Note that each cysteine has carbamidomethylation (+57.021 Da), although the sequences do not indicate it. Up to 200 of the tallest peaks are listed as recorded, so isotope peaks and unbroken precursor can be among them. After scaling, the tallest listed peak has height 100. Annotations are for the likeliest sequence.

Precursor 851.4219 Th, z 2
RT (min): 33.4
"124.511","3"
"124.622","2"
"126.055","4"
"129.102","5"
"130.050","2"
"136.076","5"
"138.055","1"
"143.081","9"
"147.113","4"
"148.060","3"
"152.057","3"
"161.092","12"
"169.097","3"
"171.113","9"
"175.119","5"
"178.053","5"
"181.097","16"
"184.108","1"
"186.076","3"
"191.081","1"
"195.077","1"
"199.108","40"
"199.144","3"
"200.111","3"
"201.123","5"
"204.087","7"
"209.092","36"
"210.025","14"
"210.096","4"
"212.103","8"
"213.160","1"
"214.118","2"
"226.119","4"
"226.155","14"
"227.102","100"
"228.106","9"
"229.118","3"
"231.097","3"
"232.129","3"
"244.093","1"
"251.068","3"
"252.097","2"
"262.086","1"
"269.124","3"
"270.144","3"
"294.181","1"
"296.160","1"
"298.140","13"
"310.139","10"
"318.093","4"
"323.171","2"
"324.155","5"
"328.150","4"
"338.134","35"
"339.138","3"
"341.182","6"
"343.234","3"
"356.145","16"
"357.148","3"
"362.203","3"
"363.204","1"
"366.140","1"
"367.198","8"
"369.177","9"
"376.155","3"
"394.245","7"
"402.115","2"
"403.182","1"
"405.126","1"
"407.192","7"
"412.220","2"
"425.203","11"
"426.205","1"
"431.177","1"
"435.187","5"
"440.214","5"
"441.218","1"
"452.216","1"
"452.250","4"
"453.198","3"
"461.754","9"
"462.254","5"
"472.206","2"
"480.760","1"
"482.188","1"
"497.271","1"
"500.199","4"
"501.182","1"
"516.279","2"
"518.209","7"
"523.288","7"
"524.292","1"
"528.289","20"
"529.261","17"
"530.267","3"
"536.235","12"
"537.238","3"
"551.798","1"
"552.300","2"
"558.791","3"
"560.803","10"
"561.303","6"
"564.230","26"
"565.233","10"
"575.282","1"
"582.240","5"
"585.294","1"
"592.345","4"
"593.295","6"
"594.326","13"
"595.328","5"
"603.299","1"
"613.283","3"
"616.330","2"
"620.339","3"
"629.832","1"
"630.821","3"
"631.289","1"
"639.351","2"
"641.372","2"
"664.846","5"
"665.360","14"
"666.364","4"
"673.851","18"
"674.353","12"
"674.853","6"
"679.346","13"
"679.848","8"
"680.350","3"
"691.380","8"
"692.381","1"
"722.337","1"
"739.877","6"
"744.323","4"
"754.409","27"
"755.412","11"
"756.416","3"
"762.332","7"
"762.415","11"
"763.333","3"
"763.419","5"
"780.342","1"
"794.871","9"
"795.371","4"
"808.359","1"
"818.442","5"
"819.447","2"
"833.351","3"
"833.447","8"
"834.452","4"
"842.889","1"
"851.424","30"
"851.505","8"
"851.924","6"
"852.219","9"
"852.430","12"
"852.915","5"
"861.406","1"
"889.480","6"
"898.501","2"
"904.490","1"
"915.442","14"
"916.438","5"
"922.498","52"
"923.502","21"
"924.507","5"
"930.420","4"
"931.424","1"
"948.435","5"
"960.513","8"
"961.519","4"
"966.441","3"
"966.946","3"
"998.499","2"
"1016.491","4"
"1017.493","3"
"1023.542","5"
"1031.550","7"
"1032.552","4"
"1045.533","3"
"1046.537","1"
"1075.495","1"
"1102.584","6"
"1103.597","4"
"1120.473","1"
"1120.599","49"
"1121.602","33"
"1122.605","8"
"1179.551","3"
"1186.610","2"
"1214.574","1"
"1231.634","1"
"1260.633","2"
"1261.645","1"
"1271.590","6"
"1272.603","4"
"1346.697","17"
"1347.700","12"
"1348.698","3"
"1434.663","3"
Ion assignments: {"161.092": "y2 +AA", "232.129": "y3 +A", "529.261": "y6 +PEA", "754.409": "y8 +PK", "922.498": "y10 +PA", "461.754": "y10^2", "1023.542": "y11 +T", "1120.599": "y12 +P", "560.803": "y12^2", "1346.697": "y14 +PE", "673.851": "y14^2", "227.102": "b2 +EP", "356.145": "b3 +E", "453.198": "b4 +P", "582.240": "b5 +E", "780.342": "b7 +PT", "948.435": "b9 +PA", "143.081": "y2-H2O", "214.118": "y3-H2O", "639.351": "y7-H2O", "904.490": "y10-H2O", "1102.584": "y12-H2O", "551.798": "y12-H2O^2", "1231.634": "y13-H2O", "664.846": "y14-H2O^2", "209.092": "b2-H2O", "338.134": "b3-H2O", "435.187": "b4-H2O", "564.230": "b5-H2O", "762.332": "b7-H2O", "930.420": "b9-H2O", "199.108": "a2", "328.150": "a3", "425.203": "a4", "851.424": "prec^2", "169.097": "internal-PA", "226.155": "internal-PK", "270.144": "internal-TPA", "296.160": "internal-PTP", "298.140": "internal-PEA", "324.155": "internal-PEP", "367.198": "internal-PTPA", "369.177": "internal-PEAA", "394.245": "internal-PAPK", "440.214": "internal-PEAAA", "452.250": "internal-PKPE", "523.288": "internal-PKPEA", "592.345": "internal-PTPAPK", "593.295": "internal-PEPTPA", "594.326": "internal-PKPEAA", "620.339": "internal-PAPKPE", "200.111": "a2 M+1", "210.096": "b2-H2O M+1", "228.106": "b2 M+1", "339.138": "b3-H2O M+1", "357.148": "b3 M+1", "426.205": "a4 M+1", "441.218": "internal-PEAAA M+1", "462.254": "y10^2 M+1", "524.292": "internal-PKPEA M+1", "530.267": "y6 M+1", "552.300": "y12-H2O^2 M+1", "561.303": "y12^2 M+1", "565.233": "b5-H2O M+1", "595.328": "internal-PKPEAA M+1", "674.353": "y14^2 M+1", "674.853": "y14^2 M+2", "755.412": "y8 M+1", "756.416": "y8 M+2", "763.333": "b7-H2O M+1", "851.924": "prec^2 M+1", "852.430": "prec^2 M+2", "923.502": "y10 M+1", "924.507": "y10 M+2", "931.424": "b9-H2O M+1", "1103.597": "y12-H2O M+1", "1121.602": "y12 M+1", "1122.605": "y12 M+2", "1347.700": "y14 M+1", "1348.698": "y14 M+2"}
Shortlist: {"EPEPEPTPAPKPEAAAA": "very high"}
Mods: none
Formula: C75H116N18O27
Theoretical neutral mass: 1700.8257 Da
Mass error: +2.1 ppm
Organism: Porites lobata
Observed mass: 1700.829 Da
Termini: one end was not made by the enzyme

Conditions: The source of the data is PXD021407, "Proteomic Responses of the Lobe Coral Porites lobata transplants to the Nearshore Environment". The biological material was derived from Porites lobata. Protein cleavage by trypsin. Tandem mass spectra were obtained on Q Exactive by means of HCD fragmentation.